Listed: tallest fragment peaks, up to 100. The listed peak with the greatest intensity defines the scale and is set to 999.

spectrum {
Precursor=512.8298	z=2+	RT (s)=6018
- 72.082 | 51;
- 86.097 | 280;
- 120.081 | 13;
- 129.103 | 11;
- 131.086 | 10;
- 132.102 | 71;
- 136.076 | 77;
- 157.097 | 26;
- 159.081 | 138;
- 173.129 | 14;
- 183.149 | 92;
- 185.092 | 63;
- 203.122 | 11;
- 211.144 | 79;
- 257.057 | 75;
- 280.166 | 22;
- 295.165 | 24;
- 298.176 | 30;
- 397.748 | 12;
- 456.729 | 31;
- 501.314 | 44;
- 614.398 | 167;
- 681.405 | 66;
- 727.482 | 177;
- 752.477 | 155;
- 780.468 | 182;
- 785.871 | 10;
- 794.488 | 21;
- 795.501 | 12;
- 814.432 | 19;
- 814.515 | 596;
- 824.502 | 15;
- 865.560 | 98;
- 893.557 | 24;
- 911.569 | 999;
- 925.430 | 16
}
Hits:
1. LPSLLRNVL, probability 99%
Modifications: none
Explained intensity: 78%
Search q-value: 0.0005
Protein: C5a anaphylatoxin chemotactic receptor 1 (C5AR1, P21730)
Protein positions: 315-323
Species: Homo sapiens
Assignments: y8 at 911.569; y7 at 814.515; immonium L/I at 86.097; y6 at 727.482; y5 at 614.398; a8 at 865.560; a2 at 183.149; b2 at 211.144; y1 at 132.102; int(PSLLRN) at 681.405; int(PS) at 185.092; immonium V at 72.082; y4 at 501.314; b3 at 298.176; int(PS-CO) at 157.097; b8 at 893.557; b3-H2O at 280.166; b7 at 794.488; b7++ at 397.748

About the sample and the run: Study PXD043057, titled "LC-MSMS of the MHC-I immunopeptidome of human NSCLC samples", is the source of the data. The sample derives from Homo sapiens. Take into account that no protease digestion was applied to these peptides. The mass spectrometer was orbitrap.